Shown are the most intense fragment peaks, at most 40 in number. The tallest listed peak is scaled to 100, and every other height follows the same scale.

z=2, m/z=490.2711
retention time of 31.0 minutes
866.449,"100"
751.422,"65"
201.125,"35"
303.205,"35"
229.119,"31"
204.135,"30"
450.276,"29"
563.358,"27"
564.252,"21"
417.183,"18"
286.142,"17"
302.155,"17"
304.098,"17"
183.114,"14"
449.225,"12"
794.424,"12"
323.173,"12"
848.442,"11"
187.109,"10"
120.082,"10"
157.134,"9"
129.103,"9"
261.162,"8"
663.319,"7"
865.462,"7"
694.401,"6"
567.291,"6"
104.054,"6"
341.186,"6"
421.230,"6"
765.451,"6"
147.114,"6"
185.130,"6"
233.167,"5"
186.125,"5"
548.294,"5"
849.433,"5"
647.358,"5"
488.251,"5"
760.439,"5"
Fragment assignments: 147.114 y1, 204.135 y2, 303.205 y3, 450.276 y4, 563.358 y5, 694.401 y6, 751.422 y7, 866.449 y8, 229.119 b2, 286.142 b3, 417.183 b4, 129.103 y1-H2O, 186.125 y2-H2O, 187.109 y2-NH3, 848.442 y8-H2O, 201.125 a2, 233.167 int LF-CO, 261.162 int LF, 302.155 int GML, 304.098 int DGM, 449.225 int GMLF, 104.054 immonium M, 120.082 immonium F
First choice: IDGMLFVGK
Chance of being right: 0.99
Molecular formula: C45H74N10O12S | Theoretical neutral mass: 978.5208 Da | Share of listed intensity explained: 79% | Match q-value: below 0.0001 | Neutral mass: 978.528 Da

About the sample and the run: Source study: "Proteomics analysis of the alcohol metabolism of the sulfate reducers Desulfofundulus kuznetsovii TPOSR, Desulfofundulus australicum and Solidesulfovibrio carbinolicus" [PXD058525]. Experimental condition: material: cells; genotype: wild type; treatment: electron donor: methanol; dose: 20 mM; medium: sulfate basal medium with cobalt and vitamin B12; time: mid-exponential phase. Cleavage enzyme: trypsin. The spectra come from Orbitrap Exploris 480, and fragmentation was by HCD.